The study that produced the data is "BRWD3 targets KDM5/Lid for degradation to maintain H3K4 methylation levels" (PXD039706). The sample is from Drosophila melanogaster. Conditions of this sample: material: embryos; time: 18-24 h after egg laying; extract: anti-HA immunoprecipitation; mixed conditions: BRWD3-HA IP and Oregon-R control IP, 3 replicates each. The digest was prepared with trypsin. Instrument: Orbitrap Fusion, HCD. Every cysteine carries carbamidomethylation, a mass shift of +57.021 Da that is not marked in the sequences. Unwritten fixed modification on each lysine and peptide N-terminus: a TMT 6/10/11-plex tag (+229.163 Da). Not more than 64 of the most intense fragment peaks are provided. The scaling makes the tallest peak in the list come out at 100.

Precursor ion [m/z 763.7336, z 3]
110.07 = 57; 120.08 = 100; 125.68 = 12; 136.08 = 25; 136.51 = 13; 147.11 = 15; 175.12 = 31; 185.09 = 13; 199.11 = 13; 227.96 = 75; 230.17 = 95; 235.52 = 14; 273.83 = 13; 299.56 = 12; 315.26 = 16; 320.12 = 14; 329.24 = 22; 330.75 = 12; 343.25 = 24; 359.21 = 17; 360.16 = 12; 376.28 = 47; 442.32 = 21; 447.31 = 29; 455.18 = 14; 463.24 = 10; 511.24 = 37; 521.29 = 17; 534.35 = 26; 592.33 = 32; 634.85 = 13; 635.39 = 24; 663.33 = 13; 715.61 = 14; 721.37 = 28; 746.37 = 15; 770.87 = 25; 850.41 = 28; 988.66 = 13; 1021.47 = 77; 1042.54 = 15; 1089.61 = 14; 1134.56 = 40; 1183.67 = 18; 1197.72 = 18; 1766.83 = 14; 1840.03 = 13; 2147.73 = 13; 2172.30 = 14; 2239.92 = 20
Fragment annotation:
y1 +K: 376.28
y2 +A: 447.31
y3 +S: 534.35
y4 +T: 635.39
y7 +FME: 1042.54
b2 +QY: 521.29
b3 +A: 592.33
b4 +E: 721.37
b5 +E: 850.41
b7 +NG: 1021.47
b8 +L: 1134.56
imm. F: 120.08
imm. Y: 136.08
whole tag: 230.17
Proposed sequence: QYAEENGLLFMETSAK 99%
Modifications: only the fixed ones
Mass error: +1.1 ppm
Matched intensity: 46%
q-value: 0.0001
From protein: Ras-related protein Rab5 (Rab5, Q9V3I2)